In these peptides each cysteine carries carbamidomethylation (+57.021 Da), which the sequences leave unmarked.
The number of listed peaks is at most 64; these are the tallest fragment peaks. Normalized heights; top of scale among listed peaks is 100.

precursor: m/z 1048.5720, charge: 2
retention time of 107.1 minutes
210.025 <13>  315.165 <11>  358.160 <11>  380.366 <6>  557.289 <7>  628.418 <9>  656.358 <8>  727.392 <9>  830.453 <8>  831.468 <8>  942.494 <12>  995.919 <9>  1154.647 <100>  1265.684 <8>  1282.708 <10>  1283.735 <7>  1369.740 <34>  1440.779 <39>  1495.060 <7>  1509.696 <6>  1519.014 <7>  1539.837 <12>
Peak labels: 1154.647 y11 | 1440.779 y14 | 1369.740 y13 | 1539.837 y15 | 942.494 b9 | 315.165 b3 | 358.160 int(DLE) | 1282.708 y12 | 727.392 b7 | 628.418 y6 | 1265.684 y12-NH3 | 656.358 b6 | 557.289 b5
Peptide: AKDLEVASQPQVSDVLAVAR
Match confidence: 90%
Modified residues: none | Calculated mass: 2095.1273 Da | Error: +1.0 ppm | Share of listed intensity explained: 79% | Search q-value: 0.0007 | Taxon: Trypanosoma cruzi | Neutral mass: 2095.129 Da | Termini: one end was not made by the enzyme | Stretches of unproven order: A1-D3, L4-E5, P10-D14, V15-R20

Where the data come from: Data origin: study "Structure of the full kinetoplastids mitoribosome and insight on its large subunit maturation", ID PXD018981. The study covers Leishmania tarentolae and Trypanosoma cruzi cruzi. Proteins were proteolysed with trypsin. The data come from Q Exactive.